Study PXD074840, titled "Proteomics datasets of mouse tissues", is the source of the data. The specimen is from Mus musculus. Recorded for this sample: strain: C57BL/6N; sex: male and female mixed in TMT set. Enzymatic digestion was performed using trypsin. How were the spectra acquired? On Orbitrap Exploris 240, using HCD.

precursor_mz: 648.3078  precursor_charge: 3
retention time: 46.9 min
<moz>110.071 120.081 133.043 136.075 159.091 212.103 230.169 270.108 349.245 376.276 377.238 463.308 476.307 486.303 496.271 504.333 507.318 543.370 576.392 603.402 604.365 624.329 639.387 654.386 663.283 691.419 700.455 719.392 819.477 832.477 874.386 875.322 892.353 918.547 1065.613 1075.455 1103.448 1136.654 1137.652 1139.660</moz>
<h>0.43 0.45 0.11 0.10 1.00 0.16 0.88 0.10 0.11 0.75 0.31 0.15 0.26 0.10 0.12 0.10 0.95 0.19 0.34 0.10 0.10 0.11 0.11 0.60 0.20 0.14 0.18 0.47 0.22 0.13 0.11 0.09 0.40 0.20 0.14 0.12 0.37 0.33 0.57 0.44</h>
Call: NDGNYRGDPNWFMK[TMT6plex], 0.90
Calculated mass: 1941.8995 Da
Error: +1.1 ppm
Matched intensity: 51%
From protein: Transgelin (Tagln, P37804)
Position in protein: 141-154
Species: Mus musculus
Neutral mass: 1941.902 Da
Fragment assignments: W immonium = 159.091 | y2 = 507.318 | cleaved tag = 230.169 | y1 = 376.276 | y3 = 654.386 | F immonium = 120.081 | b8 = 892.353 | b10 = 1103.448 | int PN = 212.103 | a10 = 1075.455 | Y immonium = 136.075 | int GDP = 270.108 | b8-NH3 = 875.322